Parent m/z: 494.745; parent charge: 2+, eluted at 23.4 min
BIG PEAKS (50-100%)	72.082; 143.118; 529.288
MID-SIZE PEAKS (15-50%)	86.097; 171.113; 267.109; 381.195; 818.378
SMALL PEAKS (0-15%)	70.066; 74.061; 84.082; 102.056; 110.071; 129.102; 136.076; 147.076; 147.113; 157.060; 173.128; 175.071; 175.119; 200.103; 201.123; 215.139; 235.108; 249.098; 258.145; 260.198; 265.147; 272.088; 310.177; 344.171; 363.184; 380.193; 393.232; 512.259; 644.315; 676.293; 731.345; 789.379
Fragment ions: 70.066 P immonium | 72.082 V immonium | 143.118 a2 | 147.076 int(SS-CO) | 157.060 int(SS-H2O) | 171.113 b2 | 175.071 int(SS) | 175.119 y1 | 258.145 b3 | 265.147 y4++ | 344.171 y2-NH3 | 512.259 y4-NH3 | 529.288 y4 | 644.315 y5 | 731.345 y6 | 818.378 y7
Candidate peptides:
- AVSSDPAWR, 0.99
Modifications: none | Formula: C43H65N13O14 | Monoisotopic mass: 987.4774 Da | Matched intensity: 63% | Bond coverage: 5 of 8 | Source protein: Acetyltransferase, GNAT family (MXAN_4417, Q1D435) | Location: 21-29 | Taxon: Myxococcus xanthus | Observed mass: 987.475 Da | Residues whose order the peaks leave open: A1-V2, P6-W8

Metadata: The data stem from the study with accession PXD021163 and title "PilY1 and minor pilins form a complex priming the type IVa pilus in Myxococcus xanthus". The sample was taken from Myxococcus xanthus DK 1622. Experimental condition: strain: DK1622 derivative. Protein digestion was performed with trypsin. Instrument of acquisition: Q Exactive.